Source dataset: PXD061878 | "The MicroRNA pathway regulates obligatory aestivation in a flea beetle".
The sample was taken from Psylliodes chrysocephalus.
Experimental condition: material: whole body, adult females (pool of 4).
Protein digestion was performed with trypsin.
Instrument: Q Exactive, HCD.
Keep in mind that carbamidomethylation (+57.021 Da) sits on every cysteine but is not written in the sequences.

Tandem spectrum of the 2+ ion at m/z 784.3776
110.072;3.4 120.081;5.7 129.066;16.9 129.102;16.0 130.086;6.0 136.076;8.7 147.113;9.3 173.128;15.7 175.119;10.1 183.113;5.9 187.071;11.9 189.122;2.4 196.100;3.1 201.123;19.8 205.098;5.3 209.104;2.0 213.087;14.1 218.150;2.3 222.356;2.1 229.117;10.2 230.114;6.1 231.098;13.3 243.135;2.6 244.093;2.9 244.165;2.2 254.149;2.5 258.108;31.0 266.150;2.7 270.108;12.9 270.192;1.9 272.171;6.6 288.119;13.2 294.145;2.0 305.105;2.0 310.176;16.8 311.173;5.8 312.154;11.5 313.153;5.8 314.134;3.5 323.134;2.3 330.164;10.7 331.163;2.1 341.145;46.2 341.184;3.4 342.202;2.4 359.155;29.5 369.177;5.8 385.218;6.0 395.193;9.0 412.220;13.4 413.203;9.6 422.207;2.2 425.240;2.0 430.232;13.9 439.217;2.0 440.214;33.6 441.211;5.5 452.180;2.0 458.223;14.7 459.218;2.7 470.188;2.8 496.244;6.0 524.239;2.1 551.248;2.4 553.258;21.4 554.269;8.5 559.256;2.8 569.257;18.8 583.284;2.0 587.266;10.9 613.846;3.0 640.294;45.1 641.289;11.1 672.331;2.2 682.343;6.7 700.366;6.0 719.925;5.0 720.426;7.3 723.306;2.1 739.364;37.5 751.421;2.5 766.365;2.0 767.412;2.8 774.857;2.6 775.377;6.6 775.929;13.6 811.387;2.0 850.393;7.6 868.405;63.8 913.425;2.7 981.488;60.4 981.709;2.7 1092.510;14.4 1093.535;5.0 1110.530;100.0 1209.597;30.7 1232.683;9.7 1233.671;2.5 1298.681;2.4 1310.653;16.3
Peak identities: y1 +K 147.113; y2 +Y 310.176; y3 +E 439.217; y4 +G 496.244; y5 +G 553.258; y6 +S 640.294; y7 +V 739.364; y8 +E 868.405; y9 +I 981.488; y10 +E 1110.530; y11 +V 1209.597; y12 +T 1310.653; b2 +AG 129.066; b3 +E 258.108; b4 +T 359.155; b5 +V 458.223; b6 +E 587.266; y1-H2O 129.102; y1-NH3 130.086; y8-H2O 850.393; y10-H2O 1092.510; b4-H2O 341.145; b5-H2O 440.214; b6-H2O 569.257; b7-H2O 682.343; b8-H2O 811.387; a3 230.114; a4 331.163; a5 430.232; precursor-H2O++ 775.377; int(TV-CO) 173.128; int(TV-H2O) 183.113; int(GE) 187.071; int(TV) 201.123; int(ET-H2O) 213.087; int(VE) 229.117; int(ET) 231.098; int(EI) 243.135; int(GGE) 244.093; int(GET-H2O) 270.108; int(GET) 288.119; int(ETV-H2O) 312.154; int(ETV) 330.164; int(VEI) 342.202; imm Y 136.076
Suggested sequence: AGETVEIEVSGGEYK
Estimated probability: 0.99
Other candidates: -
PTMs: none; Elemental formula: C67H106N16O27; Monoisotopic mass: 1566.7413 Da; Precursor mass error: -0.4 ppm; Explained intensity: 78%; Bonds covered: 13 of 14; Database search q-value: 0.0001; Protein: Reelin domain-containing protein (PSYICH_LOCUS8487, A0A9P0CVI8); Protein positions: 56-70; Observed mass: 1566.741 Da; Residues whose order the peaks leave open: A1-G2